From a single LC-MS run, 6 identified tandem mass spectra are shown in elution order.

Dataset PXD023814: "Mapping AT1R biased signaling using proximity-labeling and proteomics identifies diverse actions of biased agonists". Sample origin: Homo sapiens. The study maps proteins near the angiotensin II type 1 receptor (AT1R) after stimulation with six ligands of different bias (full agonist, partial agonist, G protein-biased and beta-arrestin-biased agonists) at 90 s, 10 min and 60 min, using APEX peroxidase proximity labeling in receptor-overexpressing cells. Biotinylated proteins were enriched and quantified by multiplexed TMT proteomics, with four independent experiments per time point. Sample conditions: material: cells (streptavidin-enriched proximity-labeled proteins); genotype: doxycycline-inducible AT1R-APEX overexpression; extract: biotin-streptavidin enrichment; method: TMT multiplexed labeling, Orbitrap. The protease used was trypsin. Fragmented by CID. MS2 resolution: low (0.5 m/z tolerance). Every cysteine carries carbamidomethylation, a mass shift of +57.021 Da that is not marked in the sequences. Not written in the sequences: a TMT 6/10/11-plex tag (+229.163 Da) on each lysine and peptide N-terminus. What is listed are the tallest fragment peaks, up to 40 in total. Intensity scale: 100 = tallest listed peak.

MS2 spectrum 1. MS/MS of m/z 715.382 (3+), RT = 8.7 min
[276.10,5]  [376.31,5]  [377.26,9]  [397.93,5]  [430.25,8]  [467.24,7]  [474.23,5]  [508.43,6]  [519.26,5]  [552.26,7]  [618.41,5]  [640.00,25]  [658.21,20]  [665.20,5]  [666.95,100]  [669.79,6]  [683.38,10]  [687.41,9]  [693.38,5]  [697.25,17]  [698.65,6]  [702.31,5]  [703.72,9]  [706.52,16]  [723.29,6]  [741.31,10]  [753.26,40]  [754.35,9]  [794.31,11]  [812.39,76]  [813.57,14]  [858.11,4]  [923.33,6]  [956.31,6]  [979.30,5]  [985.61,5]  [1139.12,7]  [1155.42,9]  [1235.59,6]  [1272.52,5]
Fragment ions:
m/z 377.26: y6++
m/z 430.25: b2
m/z 618.41: y11++
m/z 640.00: b11++
m/z 658.21: y12-NH3++ or y12-H2O++
m/z 666.95: y12++
m/z 687.41: b12-H2O++
m/z 693.38: y13-H2O++
m/z 702.31: y13++
m/z 723.29: b5-H2O
m/z 741.31: b5
m/z 753.26: y6
m/z 754.35: y6 iso1
m/z 794.31: b6-H2O
m/z 812.39: b6
m/z 858.11: y16++
m/z 923.33: y8
m/z 985.61: b17++
m/z 1235.59: y11
Call: AEPLTAPPTNGLPHTQDR
Posterior probability: 99%
Close rivals: none found
Mods: only the fixed ones
Molecular formula: C90[13C]4H151N26[15N]O30
Explained intensity: 69%
Cleavages seen: 8 of 17
Residues the ladder does not order: A1-E2, P3-T5, P8-N10, P13-D17

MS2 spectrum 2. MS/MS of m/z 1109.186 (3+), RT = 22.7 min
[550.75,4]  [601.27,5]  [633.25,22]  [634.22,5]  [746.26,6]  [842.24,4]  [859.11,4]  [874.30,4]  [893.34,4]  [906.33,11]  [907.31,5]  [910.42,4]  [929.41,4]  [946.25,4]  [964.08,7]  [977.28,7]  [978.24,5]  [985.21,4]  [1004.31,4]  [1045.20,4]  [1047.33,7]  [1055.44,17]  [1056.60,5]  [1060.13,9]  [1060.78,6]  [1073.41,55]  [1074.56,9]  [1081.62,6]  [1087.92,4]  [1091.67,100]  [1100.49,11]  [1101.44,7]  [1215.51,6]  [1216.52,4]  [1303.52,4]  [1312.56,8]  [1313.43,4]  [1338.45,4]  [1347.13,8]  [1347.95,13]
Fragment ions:
m/z 550.75: y10++
m/z 633.25: y6
m/z 634.22: y6 iso1
m/z 746.26: y7
m/z 874.30: y8
m/z 906.33: b7
m/z 907.31: b7 iso1
m/z 964.08: y18++
m/z 1100.49: y10
m/z 1101.44: y10 iso1
m/z 1215.51: y11
m/z 1216.52: y11 iso1
m/z 1312.56: b11
m/z 1313.43: b11 iso1
m/z 1347.13: b24++
Call: FASGNTVADGYSSSDSFTSDPEQIGSNVTR
Posterior probability: 90%
Close rivals: none found
Mods: only the fixed ones
Molecular formula: C137[13C]4H214N37[15N]O55
Explained intensity: 28%
Cleavages seen: 8 of 29
Residues the ladder does not order: F1-V7, A8-Y11, S13-S19, P21-E22, G25-R30

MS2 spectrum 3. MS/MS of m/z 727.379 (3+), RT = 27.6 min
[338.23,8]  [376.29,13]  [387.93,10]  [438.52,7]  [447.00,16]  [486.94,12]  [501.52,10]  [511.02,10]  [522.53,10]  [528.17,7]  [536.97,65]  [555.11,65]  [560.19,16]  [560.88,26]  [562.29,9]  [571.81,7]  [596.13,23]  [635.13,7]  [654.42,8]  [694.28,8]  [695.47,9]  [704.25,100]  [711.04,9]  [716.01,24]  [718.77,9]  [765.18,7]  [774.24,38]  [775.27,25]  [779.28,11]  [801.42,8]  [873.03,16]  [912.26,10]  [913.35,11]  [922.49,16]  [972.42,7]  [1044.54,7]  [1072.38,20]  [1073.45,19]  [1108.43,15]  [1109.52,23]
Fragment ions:
m/z 338.23: y2
m/z 536.97: b8++
m/z 555.11: y9++
m/z 635.13: b10++
m/z 694.28: y5
m/z 765.18: y6
m/z 912.26: y7
m/z 1072.38: b8
m/z 1108.43: y9
Call: VTDINDNAPVFAQEVYR
Posterior probability: 90%
Close rivals: none found
Mods: only the fixed ones
Molecular formula: C94[13C]4H151N24[15N]O31
Explained intensity: 28%
Cleavages seen: 5 of 16
Residues the ladder does not order: V1-A8, P9-V10, Q13-V15, Y16-R17

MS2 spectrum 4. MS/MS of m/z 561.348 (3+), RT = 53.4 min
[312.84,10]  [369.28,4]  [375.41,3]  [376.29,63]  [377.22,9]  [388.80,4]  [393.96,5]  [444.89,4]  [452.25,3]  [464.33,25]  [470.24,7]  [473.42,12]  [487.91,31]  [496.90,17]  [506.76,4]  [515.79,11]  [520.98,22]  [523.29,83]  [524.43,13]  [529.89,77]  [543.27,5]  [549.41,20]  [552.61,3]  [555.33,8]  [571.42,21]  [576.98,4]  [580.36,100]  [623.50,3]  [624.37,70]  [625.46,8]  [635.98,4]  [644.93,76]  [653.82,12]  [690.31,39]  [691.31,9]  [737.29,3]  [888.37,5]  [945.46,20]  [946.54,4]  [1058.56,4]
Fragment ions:
m/z 312.84: y3++
m/z 369.28: y4++
m/z 376.29: y1
m/z 377.22: y1 iso1
m/z 388.80: y5-H2O++
m/z 444.89: b6++
m/z 464.33: b7-H2O++
m/z 473.42: b7++
m/z 487.91: y7-H2O++
m/z 496.90: y7++
m/z 520.98: b8-H2O++
m/z 523.29: y2
m/z 524.43: y2 iso1
m/z 529.89: b8++
m/z 549.41: a3
m/z 555.33: precursor-H2O+++
m/z 571.42: b9-H2O++
m/z 580.36: b9++
m/z 624.37: y3
m/z 625.46: y3 iso1
m/z 644.93: b10-H2O++
m/z 653.82: b10++
m/z 690.31: b4
m/z 691.31: b4 iso1
m/z 737.29: y4
m/z 888.37: b6
m/z 945.46: b7
m/z 946.54: b7 iso1
m/z 1058.56: b8
Call: VTFLPTGITFK
Posterior probability: 99%
Close rivals: none found
Mods: only the fixed ones
Molecular formula: C76[13C]8H134N14[15N]2O19
Explained intensity: 94%
Cleavages seen: 6 of 10
Residues the ladder does not order: V1-L4, P5-T6

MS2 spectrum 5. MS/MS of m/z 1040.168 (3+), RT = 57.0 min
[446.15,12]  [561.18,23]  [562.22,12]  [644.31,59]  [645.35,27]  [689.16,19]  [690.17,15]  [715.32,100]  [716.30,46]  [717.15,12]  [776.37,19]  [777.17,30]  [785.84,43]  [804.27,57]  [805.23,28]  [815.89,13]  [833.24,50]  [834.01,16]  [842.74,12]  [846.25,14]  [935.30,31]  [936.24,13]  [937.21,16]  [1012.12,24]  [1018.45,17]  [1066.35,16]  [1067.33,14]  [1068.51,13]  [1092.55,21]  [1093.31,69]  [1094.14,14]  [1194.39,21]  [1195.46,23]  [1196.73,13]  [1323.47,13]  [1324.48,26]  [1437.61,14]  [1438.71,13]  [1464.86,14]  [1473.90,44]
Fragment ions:
m/z 446.15: y4
m/z 561.18: y5
m/z 644.31: b4
m/z 645.35: b4 iso1
m/z 689.16: y6
m/z 715.32: b5
m/z 716.30: b5 iso1
m/z 776.37: b13-H2O++
m/z 785.84: b13++
m/z 804.27: y7
m/z 805.23: y7 iso1
m/z 935.30: y8
m/z 936.24: y8 iso1
m/z 1066.35: y9
m/z 1092.55: b9-H2O or b18++
m/z 1194.39: y10
m/z 1323.47: y11
Call: DISVAPLNADDQTLLEQMMDQDDGVR
Posterior probability: 90%
Close rivals: none found
Mods: only the fixed ones
Molecular formula: C126[13C]4H213N34[15N]O49S2
Explained intensity: 53%
Cleavages seen: 11 of 25
Residues the ladder does not order: D1-V4, P6-T13, D23-R26

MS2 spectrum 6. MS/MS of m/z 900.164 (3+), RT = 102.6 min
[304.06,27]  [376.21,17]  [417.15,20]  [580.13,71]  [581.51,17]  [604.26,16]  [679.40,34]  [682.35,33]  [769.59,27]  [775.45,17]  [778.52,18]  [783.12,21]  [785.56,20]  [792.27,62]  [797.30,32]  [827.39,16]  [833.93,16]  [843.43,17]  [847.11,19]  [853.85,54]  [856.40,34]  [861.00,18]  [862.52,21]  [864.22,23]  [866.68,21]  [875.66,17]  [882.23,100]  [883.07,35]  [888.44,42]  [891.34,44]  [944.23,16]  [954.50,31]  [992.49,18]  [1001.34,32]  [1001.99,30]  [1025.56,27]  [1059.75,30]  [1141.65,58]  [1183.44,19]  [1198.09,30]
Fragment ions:
m/z 304.06: y2
m/z 417.15: y3
m/z 580.13: y4
m/z 679.40: y5
m/z 682.35: b11++
m/z 775.45: y6-NH3
m/z 792.27: y6
m/z 797.30: b13++
m/z 853.85: b14++
m/z 954.50: b16++
m/z 992.49: y8
m/z 1141.65: b19++
m/z 1198.09: b20++
Call: TLFSAAQLTAECAIVTLVYLER
Posterior probability: 90%
Close rivals: none found
Mods: only the fixed ones
Molecular formula: C119[13C]4H201N28[15N]O36S
Explained intensity: 41%
Cleavages seen: 8 of 21
Residues the ladder does not order: T1-E11, C12-A13, V15-T16, E21-R22